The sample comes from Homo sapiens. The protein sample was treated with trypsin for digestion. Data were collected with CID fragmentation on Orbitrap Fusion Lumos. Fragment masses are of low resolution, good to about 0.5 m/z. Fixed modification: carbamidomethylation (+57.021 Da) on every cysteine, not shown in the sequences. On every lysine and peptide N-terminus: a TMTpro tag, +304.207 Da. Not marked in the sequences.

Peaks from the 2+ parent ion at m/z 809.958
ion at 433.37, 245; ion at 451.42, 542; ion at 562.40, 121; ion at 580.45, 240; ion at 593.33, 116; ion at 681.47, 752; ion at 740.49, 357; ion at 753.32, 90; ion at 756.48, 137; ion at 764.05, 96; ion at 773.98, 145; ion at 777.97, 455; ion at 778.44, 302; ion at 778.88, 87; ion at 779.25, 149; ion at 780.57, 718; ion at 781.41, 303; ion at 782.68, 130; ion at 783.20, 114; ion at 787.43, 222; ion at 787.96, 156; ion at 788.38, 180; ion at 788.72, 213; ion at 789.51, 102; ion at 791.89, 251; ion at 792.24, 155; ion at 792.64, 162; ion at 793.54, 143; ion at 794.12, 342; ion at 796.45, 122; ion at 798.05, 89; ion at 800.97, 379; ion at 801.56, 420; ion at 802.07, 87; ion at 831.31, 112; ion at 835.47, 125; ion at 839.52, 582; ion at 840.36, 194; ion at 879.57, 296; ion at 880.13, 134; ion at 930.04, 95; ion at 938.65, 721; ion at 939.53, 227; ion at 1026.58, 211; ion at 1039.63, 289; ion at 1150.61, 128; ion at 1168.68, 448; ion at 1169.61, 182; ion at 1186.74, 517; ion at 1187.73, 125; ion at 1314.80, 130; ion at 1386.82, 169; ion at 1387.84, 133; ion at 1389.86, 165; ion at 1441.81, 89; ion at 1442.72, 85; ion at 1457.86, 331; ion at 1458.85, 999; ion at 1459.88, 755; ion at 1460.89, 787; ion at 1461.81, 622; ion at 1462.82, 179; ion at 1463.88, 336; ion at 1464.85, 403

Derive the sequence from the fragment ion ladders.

A neutral mass of 1617.901 Da follows from the precursor at m/z 809.958 with charge 2+.

y ions, from the C-terminus, starting at water plus a proton (19.018):
y1 451.42: +432.40 = K(+304.21)
y2 580.45: +129.03 = E
y3 681.47: +101.02 = T
y4 780.57: +99.10 = V
y5 879.57: +99.00 = V
y6 1026.58: +147.01 = F
y7 1186.74: +160.16 = C(+57.02)
End of the y ladder to MH+: 432.17 = Q with the terminal +304.21

b series (read from the N-terminus; start 1.007, a proton):
b1 433.37: +432.36 = Q with the terminal +304.21
b2 593.33: +159.96 = C(+57.02)
b3 740.49: +147.16 = F
b4 839.52: +99.03 = V
b5 938.65: +99.13 = V
b6 1039.63: +100.98 = T
b7 1168.68: +129.05 = E
Step from the last b ion to MH+ less water: 432.22 = K(+304.21)

Peptide matched to the spectrum: QCFVVTEK, computed mass 1617.905 Da.

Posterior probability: 99%
Labelled peaks: b1 = 433.37; y1 = 451.42; y2-H2O = 562.40; y2 = 580.45; b2 = 593.33; y3 = 681.47; b3 = 740.49; y4 = 780.57; y4 iso1 = 781.41; parent-H2O^2+ = 800.97; b4 = 839.52; b4 iso1 = 840.36; y5 = 879.57; b5 = 938.65; b5 iso1 = 939.53; y6 = 1026.58; b6 = 1039.63; b7-H2O = 1150.61; b7 = 1168.68; b7 iso1 = 1169.61; y7 = 1186.74; y7 iso1 = 1187.73